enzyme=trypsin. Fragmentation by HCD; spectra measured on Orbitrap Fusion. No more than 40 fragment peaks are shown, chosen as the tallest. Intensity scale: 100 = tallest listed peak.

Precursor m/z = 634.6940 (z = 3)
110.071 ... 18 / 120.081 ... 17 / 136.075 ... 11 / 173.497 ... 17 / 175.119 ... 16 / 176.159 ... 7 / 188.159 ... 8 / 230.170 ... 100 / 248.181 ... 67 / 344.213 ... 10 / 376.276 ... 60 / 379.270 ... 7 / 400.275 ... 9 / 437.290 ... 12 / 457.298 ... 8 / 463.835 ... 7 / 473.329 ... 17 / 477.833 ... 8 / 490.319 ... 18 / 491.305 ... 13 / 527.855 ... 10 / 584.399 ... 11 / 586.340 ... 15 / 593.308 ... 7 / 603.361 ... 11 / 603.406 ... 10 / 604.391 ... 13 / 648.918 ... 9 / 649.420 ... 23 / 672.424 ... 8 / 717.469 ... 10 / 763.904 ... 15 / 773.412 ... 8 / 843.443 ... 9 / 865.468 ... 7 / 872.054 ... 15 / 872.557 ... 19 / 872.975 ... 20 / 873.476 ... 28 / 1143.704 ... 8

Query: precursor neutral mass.
1901.060 Da, found by subtracting 1.00728 from the m/z and multiplying the difference by 3.

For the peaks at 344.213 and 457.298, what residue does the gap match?
Gap: 113.085 | Match: leucine or isoleucine (L/I) | Residue mass: 113.084

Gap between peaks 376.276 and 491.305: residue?
It works out to 115.029, which fits aspartate (D) (residue mass 115.027).

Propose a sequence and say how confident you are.
[TMT6plex]-NLEQEADRLIDK[TMT6plex]
Match confidence: very high, 99%
Runners-up: none in contention

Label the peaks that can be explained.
{"y_1 +K[TMT6plex]": 376.276, "y_2 +D": 491.305, "y_3 +I": 604.391, "y_4 +L": 717.469, "y_5++ +R": 437.290, "b_1 +[TMT6plex]-N": 344.213, "b_2 +L": 457.298, "b_3 +E": 586.340, "b_5 +QE": 843.443, "b_8++ +ADR": 593.308, "b_11++ +LID": 763.904, "whole tag": 230.170}